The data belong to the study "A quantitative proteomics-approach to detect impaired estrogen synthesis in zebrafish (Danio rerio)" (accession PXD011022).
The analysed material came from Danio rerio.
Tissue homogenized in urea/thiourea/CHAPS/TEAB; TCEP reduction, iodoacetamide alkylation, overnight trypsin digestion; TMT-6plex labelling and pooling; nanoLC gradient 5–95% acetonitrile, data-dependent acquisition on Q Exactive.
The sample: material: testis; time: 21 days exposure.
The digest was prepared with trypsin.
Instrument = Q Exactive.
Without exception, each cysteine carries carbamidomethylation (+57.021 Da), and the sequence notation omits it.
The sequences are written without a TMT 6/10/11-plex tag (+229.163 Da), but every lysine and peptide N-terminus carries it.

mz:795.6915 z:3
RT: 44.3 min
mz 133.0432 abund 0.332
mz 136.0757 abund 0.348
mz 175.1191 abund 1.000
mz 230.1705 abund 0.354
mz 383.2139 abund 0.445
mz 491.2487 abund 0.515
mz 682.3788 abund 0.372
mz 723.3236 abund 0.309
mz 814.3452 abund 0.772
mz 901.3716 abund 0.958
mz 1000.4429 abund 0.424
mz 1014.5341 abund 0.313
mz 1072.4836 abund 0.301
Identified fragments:
175.1191 y1+
383.2139 y3+
682.3788 y5+
491.2487 b2+
814.3452 b4+
901.3716 b5+
1000.4429 b6+
133.0432 imm C(cam)
136.0757 imm Y
230.1705 whole tag
Top candidate: TCYCSVACQTQDWIAHR
Est. probability: 0.90
Alternative assignments: none in contention
Calculated monoisotopic mass: 2384.0663 Da
Precursor error: -5.7 ppm
Explained intensity: 86%
Bond coverage: 7 of 16
Residues the ladder does not order: T1-C2, Y3-C4, A7-D12, W13-I14, A15-H16